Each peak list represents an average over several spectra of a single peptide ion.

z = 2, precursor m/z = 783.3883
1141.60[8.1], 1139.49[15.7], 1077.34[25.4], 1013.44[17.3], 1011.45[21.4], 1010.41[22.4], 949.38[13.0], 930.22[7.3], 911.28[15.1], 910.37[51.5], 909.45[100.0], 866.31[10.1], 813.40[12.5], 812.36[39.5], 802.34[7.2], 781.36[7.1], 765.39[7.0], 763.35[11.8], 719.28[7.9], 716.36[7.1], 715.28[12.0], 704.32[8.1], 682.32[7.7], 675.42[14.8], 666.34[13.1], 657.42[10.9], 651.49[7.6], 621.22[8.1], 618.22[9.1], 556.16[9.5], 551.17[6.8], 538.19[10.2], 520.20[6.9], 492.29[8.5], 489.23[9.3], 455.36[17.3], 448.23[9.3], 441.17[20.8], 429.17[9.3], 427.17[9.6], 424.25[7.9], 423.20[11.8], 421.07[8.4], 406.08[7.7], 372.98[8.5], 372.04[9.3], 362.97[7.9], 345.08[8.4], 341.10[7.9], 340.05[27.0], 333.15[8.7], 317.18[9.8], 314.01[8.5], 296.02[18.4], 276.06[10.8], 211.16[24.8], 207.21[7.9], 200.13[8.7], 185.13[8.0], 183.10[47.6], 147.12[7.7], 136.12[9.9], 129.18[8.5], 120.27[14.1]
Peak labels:
ion	m/z
y1	147.12
b3-H2O	296.02
b3	314.01
b4	427.17
y8 2+	455.36
y4	489.23
b5-H2O	538.19
b5	556.16
y5	618.22
y12 2+	675.42
y6	715.28
y6 iso1	716.36
y7	812.36
y7 iso1	813.40
y8	909.45
y8 iso1	910.37
y9	1010.41
b10	1077.34
y10	1139.49
Assignment: DTPIETPPPEVQDK [0.99]
Modified residues: none
Formula: C68H108N16O26
Share of listed intensity explained: 44%
Backbone bonds with an ion: 10 of 13
Residues whose order the peaks leave open: D1-T2, V11-D13

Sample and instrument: The sample under study is from Zea mays. MS/MS fragmentation: HCD. MS2 resolution: low (0.5 m/z tolerance).